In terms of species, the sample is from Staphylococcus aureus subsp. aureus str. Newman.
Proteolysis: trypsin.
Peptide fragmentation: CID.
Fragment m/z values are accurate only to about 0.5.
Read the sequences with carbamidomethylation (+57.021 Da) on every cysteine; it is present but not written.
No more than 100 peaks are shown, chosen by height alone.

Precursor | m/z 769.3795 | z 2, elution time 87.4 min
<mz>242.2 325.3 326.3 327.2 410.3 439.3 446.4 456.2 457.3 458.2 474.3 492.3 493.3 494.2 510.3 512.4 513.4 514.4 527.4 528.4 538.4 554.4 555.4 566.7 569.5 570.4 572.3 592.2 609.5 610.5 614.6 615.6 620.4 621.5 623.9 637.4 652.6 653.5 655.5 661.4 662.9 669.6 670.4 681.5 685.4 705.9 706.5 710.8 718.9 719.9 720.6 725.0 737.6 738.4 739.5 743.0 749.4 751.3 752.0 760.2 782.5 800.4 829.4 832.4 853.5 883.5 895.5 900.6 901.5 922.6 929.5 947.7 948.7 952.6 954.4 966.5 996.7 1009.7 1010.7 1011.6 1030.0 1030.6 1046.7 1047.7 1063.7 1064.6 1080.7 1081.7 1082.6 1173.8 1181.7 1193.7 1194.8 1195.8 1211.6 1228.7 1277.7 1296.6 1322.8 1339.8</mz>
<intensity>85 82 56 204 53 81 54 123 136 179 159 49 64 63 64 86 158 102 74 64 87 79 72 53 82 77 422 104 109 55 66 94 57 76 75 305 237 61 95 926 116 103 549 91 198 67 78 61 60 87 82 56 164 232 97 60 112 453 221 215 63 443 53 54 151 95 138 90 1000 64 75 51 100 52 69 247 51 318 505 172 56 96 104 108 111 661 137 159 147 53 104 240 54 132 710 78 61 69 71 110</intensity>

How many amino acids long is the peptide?
Peptide length = 13 residues.

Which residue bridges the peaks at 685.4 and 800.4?
That is a gap of 115.0, so it matches aspartate (D) (residue mass 115.0).

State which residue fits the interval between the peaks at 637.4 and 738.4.
Between the peaks lies a gap of 101.0, matching threonine (T), for which the residue mass is 101.0.

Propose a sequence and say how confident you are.
VVQFYTDLNTDGR[Label:13C(6)15N(4)]
Reliability: 99%

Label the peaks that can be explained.
242.2 y2; 327.2 b3; 446.4 a4; 456.2 b4-H2O; 457.3 b4-NH3; 458.2 y4; 474.3 b4; 554.4 y5-H2O; 572.3 y5; 609.5 a5; 620.4 b5-NH3; 637.4 b5; 661.4 y11-H2O++; 670.4 y11++; 685.4 y6; 719.9 y12++; 738.4 b6; 739.5 b6 isotope; 782.5 y7-H2O; 800.4 y7; 853.5 b7; 901.5 y8; 966.5 b8; 1064.6 y9; 1080.7 b9; 1181.7 b10; 1211.6 y10; 1296.6 b11; 1339.8 y11

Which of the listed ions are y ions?
y2, y4, y5, y6, y7, y8, y9, y10, y11 and y12.

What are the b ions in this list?
b3, b4, b5, b6, b7, b8, b9, b10 and b11.

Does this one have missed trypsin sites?
No missed sites.

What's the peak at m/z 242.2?
Identity of m/z 242.2: y2 - the last 2 residues (GR), charge 1+.